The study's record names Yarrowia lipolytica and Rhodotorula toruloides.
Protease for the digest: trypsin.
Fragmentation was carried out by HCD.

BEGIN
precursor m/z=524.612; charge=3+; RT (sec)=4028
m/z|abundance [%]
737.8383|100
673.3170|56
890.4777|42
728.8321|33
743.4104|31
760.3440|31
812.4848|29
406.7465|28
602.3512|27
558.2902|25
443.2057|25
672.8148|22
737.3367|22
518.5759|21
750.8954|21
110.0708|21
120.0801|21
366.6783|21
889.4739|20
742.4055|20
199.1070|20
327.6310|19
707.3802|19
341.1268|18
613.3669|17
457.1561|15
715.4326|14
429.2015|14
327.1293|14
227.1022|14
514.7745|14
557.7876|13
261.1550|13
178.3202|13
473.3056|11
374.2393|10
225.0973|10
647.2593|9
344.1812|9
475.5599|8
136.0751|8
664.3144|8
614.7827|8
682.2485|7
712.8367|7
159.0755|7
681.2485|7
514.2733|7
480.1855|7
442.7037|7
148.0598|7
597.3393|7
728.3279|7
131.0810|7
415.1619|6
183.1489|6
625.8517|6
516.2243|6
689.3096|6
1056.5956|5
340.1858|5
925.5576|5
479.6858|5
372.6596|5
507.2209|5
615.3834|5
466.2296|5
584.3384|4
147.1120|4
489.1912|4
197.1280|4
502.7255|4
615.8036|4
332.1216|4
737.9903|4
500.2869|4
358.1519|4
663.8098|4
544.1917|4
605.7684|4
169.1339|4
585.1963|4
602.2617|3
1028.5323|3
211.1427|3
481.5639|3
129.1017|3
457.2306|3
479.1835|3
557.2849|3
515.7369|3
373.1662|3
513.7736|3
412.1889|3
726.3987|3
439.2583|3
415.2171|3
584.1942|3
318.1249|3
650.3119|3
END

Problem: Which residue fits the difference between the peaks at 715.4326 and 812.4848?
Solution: The gap amounts to 97.0522; the matching residue is proline (P) at residue mass 97.0528.

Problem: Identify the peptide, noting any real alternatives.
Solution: ASYGHMLPLEVLNK
Confidence: near certain, 99%
Other possibilities: none close

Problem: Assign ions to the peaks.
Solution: 110.0708 (Imm-H), 129.1017 (y1-18), 131.0810 (y2^2), 136.0751 (Imm-Y), 147.1120 (y1), 159.0755 (b2), 261.1550 (y2), 340.1858 (int(PLE)), 358.1519 (int(YGH)), 374.2393 (y3), 406.7465 (y7^2), 429.2015 (b8^2), 473.3056 (y4), 489.1912 (int(YGHM)), 516.2243 (b5), 584.3384 (y5-18), 597.3393 (y10^2), 602.3512 (y5), 625.8517 (y11^2), 647.2593 (b6), 707.3802 (y12^2), 715.4326 (y6), 750.8954 (y13^2), 760.3440 (b7), 812.4848 (y7)

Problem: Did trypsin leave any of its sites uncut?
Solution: Missed sites: 0.

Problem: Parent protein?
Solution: methionyl-tRNA formyltransferase (Rt10032_c03g1232, A0A511KB68, Rhodotorula toruloides), residues 145 to 158 (other genes whose proteins hold it: 2).